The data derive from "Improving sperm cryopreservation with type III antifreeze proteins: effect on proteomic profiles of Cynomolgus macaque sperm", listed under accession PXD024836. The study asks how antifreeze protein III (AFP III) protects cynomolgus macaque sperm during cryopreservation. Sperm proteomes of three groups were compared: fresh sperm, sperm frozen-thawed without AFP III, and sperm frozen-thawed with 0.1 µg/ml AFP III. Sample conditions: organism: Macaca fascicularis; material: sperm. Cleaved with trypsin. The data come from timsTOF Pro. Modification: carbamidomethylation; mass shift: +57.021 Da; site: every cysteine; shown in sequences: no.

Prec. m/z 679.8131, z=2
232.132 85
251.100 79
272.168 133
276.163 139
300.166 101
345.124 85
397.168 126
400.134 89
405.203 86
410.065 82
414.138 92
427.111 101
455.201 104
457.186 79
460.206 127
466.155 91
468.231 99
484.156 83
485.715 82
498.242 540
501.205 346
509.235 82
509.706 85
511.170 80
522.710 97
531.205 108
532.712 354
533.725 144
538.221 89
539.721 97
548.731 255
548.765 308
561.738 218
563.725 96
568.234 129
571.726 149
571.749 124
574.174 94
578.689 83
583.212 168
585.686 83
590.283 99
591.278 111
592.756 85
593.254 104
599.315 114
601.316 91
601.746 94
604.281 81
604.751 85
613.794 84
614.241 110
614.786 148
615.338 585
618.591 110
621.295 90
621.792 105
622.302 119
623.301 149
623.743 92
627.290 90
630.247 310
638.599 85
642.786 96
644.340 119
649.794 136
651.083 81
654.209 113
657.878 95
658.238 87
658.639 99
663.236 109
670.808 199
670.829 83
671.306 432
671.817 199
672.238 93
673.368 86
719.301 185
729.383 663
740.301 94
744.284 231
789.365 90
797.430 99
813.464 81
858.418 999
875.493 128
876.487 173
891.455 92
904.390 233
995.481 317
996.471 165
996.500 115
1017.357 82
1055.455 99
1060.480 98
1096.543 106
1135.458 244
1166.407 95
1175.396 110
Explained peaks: y2 (276.163) | y3 (405.203) | y8++ (498.242) | b4 (501.205) | b9-NH3++ (533.725) | y9++ (548.765) | b10++ (592.756) | b10++ M+1 (593.254) | y10-NH3++ (613.794) | y5 (615.338) | y10++ (622.302) | b5 (630.247) | p-H2O++ (670.808) | p-NH3++ (671.306) | y6 (729.383) | b6 (744.284) | y7 (858.418) | y8 (995.481)
Rank 1: DFTHENPLETR - very strong, 99%
Chemical formula: C58H87N17O21
Calculated monoisotopic mass: 1357.6262 Da
Bonds covered: 9 of 10
Peptide ends: one end was not made by the enzyme